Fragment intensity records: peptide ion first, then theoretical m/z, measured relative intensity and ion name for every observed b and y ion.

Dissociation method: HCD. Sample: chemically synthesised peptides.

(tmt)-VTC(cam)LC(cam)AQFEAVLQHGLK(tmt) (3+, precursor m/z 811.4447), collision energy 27
342.224 : 0.50 [y4²⁺];
376.276 : 0.50 [y1];
406.253 : 0.17 [y5²⁺];
462.795 : 0.33 [y6²⁺];
512.329 : 0.17 [y7²⁺];
546.381 : 1.00 [y3];
547.848 : 0.17 [y8²⁺];
683.440 : 0.83 [y4];
924.583 : 0.33 [y6];
943.976 : 0.33 [b14²⁺];
1029.029 : 0.17 [b16²⁺];
1062.527 : 0.17 [b7]

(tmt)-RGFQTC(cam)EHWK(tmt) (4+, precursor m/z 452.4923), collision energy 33
193.639 : 0.02 [b1²⁺];
222.150 : 0.02 [b2²⁺];
281.681 : 0.04 [y2²⁺];
295.684 : 0.01 [b3²⁺];
350.211 : 0.18 [y3²⁺];
359.714 : 0.04 [b4²⁺];
376.276 : 0.93 [y1];
386.271 : 0.02 [b1];
406.536 : 0.94 [y7³⁺];
410.237 : 0.08 [b5²⁺];
414.732 : 0.02 [y4²⁺];
415.871 : 0.31 [b8³⁺];
477.898 : 0.09 [b9³⁺];
490.253 : 0.27 [b6²⁺];
494.747 : 0.05 [y5²⁺];
545.271 : 0.11 [y6²⁺];
554.774 : 1.00 [b7²⁺];
562.355 : 0.89 [y2];
590.361 : 0.02 [b3];
609.300 : 0.24 [y7²⁺];
623.303 : 0.34 [b8²⁺];
699.414 : 0.03 [y3];
1108.541 : 0.04 [b7]

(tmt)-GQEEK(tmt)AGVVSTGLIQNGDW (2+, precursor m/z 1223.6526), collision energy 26
491.188 : 0.04 [y4];
544.293 : 0.07 [b3];
619.247 : 0.26 [y5];
673.335 : 0.10 [b4];
678.898 : 0.13 [b9²⁺];
722.414 : 0.06 [b10²⁺];
732.331 : 0.07 [y6];
772.938 : 0.04 [b11²⁺];
801.449 : 0.13 [b12²⁺];
857.991 : 0.46 [b13²⁺];
902.437 : 0.06 [y8];
914.533 : 0.70 [b14²⁺];
978.562 : 0.96 [b15²⁺];
1030.593 : 0.07 [b5];
1035.583 : 0.45 [b16²⁺];
1064.094 : 0.17 [b17²⁺];
1090.516 : 0.10 [y10];
1101.630 : 0.10 [b6];
1121.608 : 1.00 [b18²⁺];
1158.652 : 0.03 [b7];
1189.585 : 0.04 [y11];
1257.720 : 0.16 [b8];
1356.789 : 0.20 [b9];
1443.821 : 0.03 [b10];
1544.868 : 0.03 [b11];
1828.058 : 0.03 [b14]

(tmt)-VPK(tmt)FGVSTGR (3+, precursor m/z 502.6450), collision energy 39
175.119 : 0.20 [y1];
232.140 : 0.03 [y2];
329.239 : 0.55 [b1];
333.188 : 0.02 [y3];
392.278 : 0.08 [b3²⁺];
420.220 : 0.04 [y4];
465.812 : 0.05 [b4²⁺];
494.323 : 0.18 [b5²⁺];
519.289 : 0.02 [y5];
540.822 : 0.03 [y8²⁺];
543.857 : 0.12 [b6²⁺];
576.310 : 0.05 [y6];
587.373 : 0.09 [b7²⁺];
589.348 : 1.00 [y9²⁺];
637.897 : 0.03 [b8²⁺];
666.408 : 0.06 [b9²⁺];
723.378 : 0.04 [y7];
1177.689 : 0.01 [y9]

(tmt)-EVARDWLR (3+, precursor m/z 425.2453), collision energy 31
175.119 : 0.79 [y1];
237.645 : 0.02 [y3²⁺];
288.203 : 0.21 [y2];
343.213 : 0.22 [b4²⁺];
359.213 : 0.33 [b1];
373.209 : 0.05 [y5²⁺];
400.727 : 1.00 [b5²⁺];
408.727 : 0.03 [y6²⁺];
458.281 : 0.63 [b2];
474.282 : 0.54 [y3];
493.766 : 0.55 [b6²⁺];
529.318 : 0.25 [b3];
550.309 : 0.53 [b7²⁺];
589.309 : 0.43 [y4];
800.446 : 0.07 [b5];
986.526 : 0.02 [b6]

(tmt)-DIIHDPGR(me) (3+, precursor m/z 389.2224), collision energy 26
172.108 : 0.06 [y3²⁺];
189.135 : 0.10 [y1];
246.156 : 0.02 [y2];
298.151 : 0.18 [y5²⁺];
343.209 : 1.00 [y3];
345.197 : 0.16 [b1];
354.716 : 0.14 [b4²⁺];
411.235 : 0.01 [y7²⁺];
412.229 : 0.26 [b5²⁺];
458.236 : 0.05 [y4];
458.281 : 0.33 [b2];
571.365 : 0.54 [b3];
595.295 : 0.07 [y5];
823.451 : 0.01 [b5]

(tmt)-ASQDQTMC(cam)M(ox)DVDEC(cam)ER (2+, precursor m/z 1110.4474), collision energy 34
175.119 : 0.25 [y1];
301.207 : 0.25 [b1];
304.162 : 0.05 [y2];
388.239 : 0.18 [b2];
464.192 : 0.21 [y3];
516.298 : 0.15 [b3];
593.235 : 0.81 [y4];
631.325 : 1.00 [b4];
708.262 : 0.16 [y5];
759.383 : 0.21 [b5];
807.330 : 0.67 [y6];
860.431 : 0.19 [b6];
922.357 : 0.14 [y7];
1413.565 : 0.07 [b10]

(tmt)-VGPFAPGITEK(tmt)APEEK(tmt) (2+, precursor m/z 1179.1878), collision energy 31
329.239 : 0.46 [b1];
376.276 : 0.28 [y1];
386.260 : 0.24 [b2];
483.313 : 0.02 [b3];
505.318 : 0.19 [y2];
630.381 : 0.34 [b4];
695.403 : 0.03 [y8²⁺];
701.418 : 1.00 [b5];
731.414 : 0.55 [y4];
778.466 : 0.11 [b11²⁺];
798.471 : 0.03 [b6];
802.451 : 0.19 [y5];
813.985 : 0.21 [b12²⁺];
828.982 : 0.41 [y11²⁺];
855.493 : 0.10 [b7];
864.501 : 0.13 [y12²⁺];
927.032 : 0.06 [b14²⁺];
968.577 : 0.12 [b8];
986.561 : 0.19 [y14²⁺];
991.554 : 0.15 [b15²⁺];
1015.072 : 0.57 [y15²⁺];
1069.624 : 0.03 [b9];
1159.709 : 0.14 [y6];
1198.667 : 0.10 [b10];
1288.751 : 0.03 [y7];
1389.799 : 0.09 [y8];
1555.925 : 0.03 [b11];
1626.962 : 0.05 [b12];
1656.957 : 0.14 [y11];
1727.994 : 0.03 [y12]

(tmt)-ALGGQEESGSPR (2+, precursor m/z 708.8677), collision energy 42
175.119 : 0.25 [y1];
272.172 : 0.36 [y2];
301.207 : 1.00 [b1];
359.204 : 0.07 [y3];
414.291 : 0.39 [b2];
416.225 : 0.11 [y4];
471.313 : 0.22 [b3];
503.257 : 0.46 [y5];
528.334 : 0.21 [b4];
632.300 : 0.22 [y6];
656.393 : 0.33 [b5];
761.342 : 0.06 [y7];
785.435 : 0.28 [b6];
889.401 : 0.03 [y8];
914.478 : 0.17 [b7];
946.422 : 0.08 [y9];
1001.510 : 0.07 [b8];
1003.444 : 0.27 [y10];
1058.532 : 0.09 [b9];
1116.528 : 0.20 [y11];
1145.564 : 0.07 [b10]

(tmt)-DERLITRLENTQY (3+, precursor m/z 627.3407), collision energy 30
182.081 : 0.15 [y1];
310.140 : 0.04 [y2];
315.674 : 0.18 [b3²⁺];
345.197 : 0.95 [b1];
372.216 : 0.02 [b4²⁺];
428.758 : 0.03 [b5²⁺];
474.240 : 0.04 [b2];
479.282 : 0.01 [b6²⁺];
557.333 : 0.05 [b7²⁺];
678.396 : 0.10 [b9²⁺];
703.891 : 0.09 [y11²⁺];
735.417 : 0.04 [b10²⁺];
768.412 : 1.00 [y12²⁺];
785.941 : 0.07 [b11²⁺];
849.970 : 0.10 [b12²⁺];
1250.674 : 0.03 [y10]

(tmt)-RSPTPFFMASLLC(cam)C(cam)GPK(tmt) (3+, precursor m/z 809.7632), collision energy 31
345.694 : 0.04 [y4²⁺];
376.276 : 0.16 [y1];
425.709 : 0.14 [y5²⁺];
458.266 : 0.07 [b6²⁺];
473.328 : 0.35 [y2];
530.350 : 0.51 [y3];
531.800 : 0.17 [b7²⁺];
597.321 : 0.21 [b8²⁺];
632.839 : 0.42 [b9²⁺];
671.404 : 0.05 [b4];
676.355 : 0.78 [b10²⁺];
690.381 : 0.50 [y4];
732.897 : 0.75 [b11²⁺];
789.439 : 0.69 [b12²⁺];
850.411 : 1.00 [y5];
869.455 : 0.31 [b13²⁺];
915.525 : 0.06 [b6];
949.470 : 0.21 [b14²⁺];
963.495 : 0.66 [y6];
977.993 : 0.18 [y15²⁺];
1062.593 : 0.05 [b7];
1076.579 : 0.16 [y7];
1163.611 : 0.23 [y8];
1234.649 : 0.12 [y9];
1264.671 : 0.09 [b9];
1351.703 : 0.08 [b10];
1365.689 : 0.05 [y10];
1464.787 : 0.10 [b11];
1577.871 : 0.11 [b12]

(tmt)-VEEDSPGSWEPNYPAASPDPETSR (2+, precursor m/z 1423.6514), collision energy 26
175.119 : 0.02 [y1];
262.151 : 0.01 [y2];
329.239 : 0.04 [b1];
363.199 : 0.04 [y3];
458.281 : 0.03 [b2];
587.324 : 0.04 [b3];
589.294 : 1.00 [y5];
702.351 : 0.39 [b4];
789.383 : 0.12 [b5];
801.374 : 0.08 [y7];
888.406 : 0.08 [y8];
943.457 : 0.01 [b7];
959.443 : 0.03 [y9];
1030.489 : 0.04 [b8];
1127.533 : 0.13 [y11];
1216.568 : 0.04 [b9];
1290.596 : 0.02 [y12];
1345.611 : 0.20 [b10];
1501.692 : 0.12 [y14];
1556.707 : 0.02 [b12];
1630.734 : 0.02 [y15];
1719.770 : 0.03 [b13]

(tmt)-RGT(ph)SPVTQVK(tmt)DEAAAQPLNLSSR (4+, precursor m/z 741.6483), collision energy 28
175.119 : 0.05 [y1];
262.151 : 0.03 [y2];
312.657 : 0.13 [b3²⁺];
349.183 : 0.05 [y3];
356.173 : 0.10 [b4²⁺];
393.727 : 0.34 [y7²⁺];
454.234 : 0.12 [b6²⁺];
462.267 : 0.04 [y4];
531.636 : 0.08 [b10³⁺];
564.312 : 0.03 [y11²⁺];
568.787 : 0.05 [b8²⁺];
569.978 : 0.20 [b11³⁺];
576.310 : 0.15 [y5];
612.992 : 0.21 [b12³⁺];
618.321 : 0.05 [b9²⁺];
636.671 : 0.18 [b13³⁺];
660.350 : 0.37 [b14³⁺];
684.029 : 0.38 [b15³⁺];
686.378 : 0.04 [y17³⁺];
689.394 : 0.08 [y6];
726.716 : 0.89 [b16³⁺];
786.447 : 1.00 [y7];
854.463 : 0.04 [b11²⁺];
864.976 : 0.05 [y14²⁺];
914.505 : 0.13 [y8];
978.539 : 0.07 [y16²⁺];
985.543 : 0.09 [y9];
990.022 : 0.07 [b14²⁺];
1025.540 : 0.11 [b15²⁺];
1029.063 : 0.08 [y17²⁺];
1056.580 : 0.05 [y10];
1089.570 : 0.12 [b16²⁺];
1127.124 : 0.10 [y19²⁺];
1127.617 : 0.18 [y11];
1170.640 : 0.07 [y20²⁺];
1256.659 : 0.04 [y12];
1371.686 : 0.03 [y13]